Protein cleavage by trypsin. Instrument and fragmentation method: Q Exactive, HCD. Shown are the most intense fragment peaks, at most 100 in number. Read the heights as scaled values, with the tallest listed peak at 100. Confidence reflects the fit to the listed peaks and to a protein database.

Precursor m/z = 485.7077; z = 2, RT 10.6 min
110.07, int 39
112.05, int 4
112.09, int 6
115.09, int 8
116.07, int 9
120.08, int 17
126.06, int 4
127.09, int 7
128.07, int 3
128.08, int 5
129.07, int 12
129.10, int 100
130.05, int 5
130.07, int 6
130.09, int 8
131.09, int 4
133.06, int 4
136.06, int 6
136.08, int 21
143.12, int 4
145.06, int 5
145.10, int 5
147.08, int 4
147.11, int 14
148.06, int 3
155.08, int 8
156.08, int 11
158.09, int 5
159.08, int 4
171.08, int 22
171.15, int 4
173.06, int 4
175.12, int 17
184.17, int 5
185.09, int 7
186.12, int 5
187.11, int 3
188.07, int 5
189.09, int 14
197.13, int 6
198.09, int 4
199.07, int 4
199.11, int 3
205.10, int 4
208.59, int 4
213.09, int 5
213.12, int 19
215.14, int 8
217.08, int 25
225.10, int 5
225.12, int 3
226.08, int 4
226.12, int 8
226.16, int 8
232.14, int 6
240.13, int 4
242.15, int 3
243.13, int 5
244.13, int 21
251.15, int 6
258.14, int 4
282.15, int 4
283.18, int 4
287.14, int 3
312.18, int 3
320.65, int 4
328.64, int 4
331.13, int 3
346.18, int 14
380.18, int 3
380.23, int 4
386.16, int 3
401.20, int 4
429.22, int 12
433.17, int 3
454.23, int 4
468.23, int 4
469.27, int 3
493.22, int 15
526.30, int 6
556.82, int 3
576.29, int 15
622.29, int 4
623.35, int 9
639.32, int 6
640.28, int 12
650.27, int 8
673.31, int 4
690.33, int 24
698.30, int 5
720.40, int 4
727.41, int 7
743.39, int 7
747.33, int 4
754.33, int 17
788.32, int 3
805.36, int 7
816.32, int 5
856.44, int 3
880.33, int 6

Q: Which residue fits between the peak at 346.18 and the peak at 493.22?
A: Difference 147.04, in line with methionine (M) with oxidation (residue mass 147.04).

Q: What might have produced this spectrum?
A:
- TDNFM[+15.9949]NGR - very high, 99%

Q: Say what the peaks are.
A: 175.12 is y1, 232.14 is y2, 346.18 is y3, 493.22 is y4, 640.28 is y5, 320.65 is y5 2+, 754.33 is y6, 217.08 is b2, 331.13 is b3, 158.09 is y1-NH3, 429.22 is y4-CH4SO, 576.29 is y5-CH4SO, 690.33 is y6-CH4SO, 805.36 is y7-CH4SO, 199.07 is b2-H2O, 189.09 is a2, 112.09 is R-NH3 immonium, 120.08 is F immonium

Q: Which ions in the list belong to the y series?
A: y1, y2, y3, y4, y5 and y6.